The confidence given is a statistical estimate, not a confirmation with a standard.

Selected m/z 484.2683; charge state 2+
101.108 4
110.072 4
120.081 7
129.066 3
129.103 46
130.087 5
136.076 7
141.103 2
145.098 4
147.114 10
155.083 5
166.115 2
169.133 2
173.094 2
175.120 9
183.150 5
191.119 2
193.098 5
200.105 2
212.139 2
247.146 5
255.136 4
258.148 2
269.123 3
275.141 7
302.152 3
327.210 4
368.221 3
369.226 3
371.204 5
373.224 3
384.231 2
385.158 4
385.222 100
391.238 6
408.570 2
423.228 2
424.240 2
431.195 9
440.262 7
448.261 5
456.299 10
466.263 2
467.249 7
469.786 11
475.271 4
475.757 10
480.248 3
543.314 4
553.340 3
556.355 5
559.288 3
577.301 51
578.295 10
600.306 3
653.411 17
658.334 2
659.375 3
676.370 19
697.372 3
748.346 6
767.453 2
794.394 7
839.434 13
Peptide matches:
1. KYVPGFEK (prob. 0.99)
Formula: C47H70N10O12; Protein match: FAD dependent oxidoreductase (DEACI_1284, A0A8S0WX01); Protein positions: 305-312; Organism: Acididesulfobacillus acetoxydans; Observed mass: 966.522 Da; Order not shown by the fragments: F6-E7
Ion assignments: [(577.301, "y5"), (129.103, "y1-H2O"), (676.370, "y6"), (839.434, "y7"), (475.757, "parent-NH3(2+)"), (147.114, "y1"), (431.195, "int(PGFE)"), (136.076, "imm(Y)"), (120.081, "imm(F)"), (275.141, "b2-NH3"), (391.238, "b3"), (130.087, "y1-NH3"), (101.108, "a1"), (302.152, "int(PGF)"), (559.288, "y5-H2O"), (480.248, "y4"), (373.224, "b3-H2O"), (258.148, "y2-H2O"), (423.228, "y3")]

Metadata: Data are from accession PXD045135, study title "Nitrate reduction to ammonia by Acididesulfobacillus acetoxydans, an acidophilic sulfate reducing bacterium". Organism of origin: Acididesulfobacillus acetoxydans. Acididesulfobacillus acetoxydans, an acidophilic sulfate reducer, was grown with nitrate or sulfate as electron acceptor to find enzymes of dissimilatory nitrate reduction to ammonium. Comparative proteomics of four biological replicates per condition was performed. Conditions of this sample: strain: DSM 29876; material: cells; medium: anoxic basal medium with glycerol and yeast extract; time: mid-exponential phase; treatment: sulfate as electron acceptor (20 mM sulfate). The enzyme used for digestion was trypsin. The spectra come from Orbitrap Exploris 480, and fragmentation was by HCD.